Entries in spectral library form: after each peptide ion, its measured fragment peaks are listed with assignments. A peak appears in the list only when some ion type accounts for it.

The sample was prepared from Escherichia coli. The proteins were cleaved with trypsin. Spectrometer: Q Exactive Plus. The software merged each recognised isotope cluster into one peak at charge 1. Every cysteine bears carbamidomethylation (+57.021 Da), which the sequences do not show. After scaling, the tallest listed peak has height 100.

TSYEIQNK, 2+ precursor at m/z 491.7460
129.10	12	y1-H2O
136.08	100	Y immonium
161.09	67	a2
189.09	52	b2
293.11	12	int. YE
502.30	39	y4
631.34	42	y5
794.41	73	y6
881.43	12	y7
Reliability: almost certain